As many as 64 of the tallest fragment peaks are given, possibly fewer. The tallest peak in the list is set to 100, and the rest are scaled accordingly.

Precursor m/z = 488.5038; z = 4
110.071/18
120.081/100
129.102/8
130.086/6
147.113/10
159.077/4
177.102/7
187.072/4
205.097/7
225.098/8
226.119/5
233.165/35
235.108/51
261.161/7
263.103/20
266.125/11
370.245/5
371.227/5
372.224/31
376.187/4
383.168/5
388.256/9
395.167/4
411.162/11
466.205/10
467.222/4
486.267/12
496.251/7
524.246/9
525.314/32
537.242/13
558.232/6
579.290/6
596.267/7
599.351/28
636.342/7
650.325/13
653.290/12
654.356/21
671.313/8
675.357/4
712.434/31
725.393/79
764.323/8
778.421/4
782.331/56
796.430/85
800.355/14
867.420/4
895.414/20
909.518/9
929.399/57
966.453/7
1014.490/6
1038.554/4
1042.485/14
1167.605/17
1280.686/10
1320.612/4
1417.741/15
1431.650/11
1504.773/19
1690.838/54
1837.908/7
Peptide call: IFGESHIEEIAAEHQLK [very high]
Formula: C87H135N23O28
Monoisotopic mass: 1949.9847 Da
Matched intensity: 60%
Backbone bonds with an ion: 14 of 16
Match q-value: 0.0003
Precursor neutral mass: 1949.986 Da
Peaks accounted for: 147.11 -> y1 | 388.26 -> y3 | 525.31 -> y4 | 654.36 -> y5 | 725.39 -> y6 | 796.43 -> y7 | 909.52 -> y8 | 1038.55 -> y9 | 1167.61 -> y10 | 1280.69 -> y11 | 1417.74 -> y12 | 1504.77 -> y13 | 1690.84 -> y15 | 1837.91 -> y16 | 261.16 -> b2 | 671.31 -> b6 | 1042.49 -> b9 | 129.10 -> y1-H2O | 130.09 -> y1-NH3 | 370.25 -> y3-H2O | 371.23 -> y3-NH3 | 636.34 -> y5-H2O | 778.42 -> y7-H2O | 233.17 -> a2 | 1014.49 -> a9 | 159.08 -> int GE-CO | 177.10 -> int FG-CO | 187.07 -> int GE | 205.10 -> int FG | 225.10 -> int SH | 266.13 -> int HQ | 395.17 -> int EHQ | 411.16 -> int GESH | 466.21 -> int AEHQ | 467.22 -> int ESHI | 110.07 -> imm(H) | 120.08 -> imm(F)

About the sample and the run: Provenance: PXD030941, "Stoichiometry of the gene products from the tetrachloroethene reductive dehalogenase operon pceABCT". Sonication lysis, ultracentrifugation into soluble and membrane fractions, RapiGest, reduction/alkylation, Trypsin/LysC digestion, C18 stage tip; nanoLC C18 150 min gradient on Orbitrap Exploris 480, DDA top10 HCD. Proteolytic enzyme: trypsin. Mass spectrometer used: Orbitrap Exploris 480.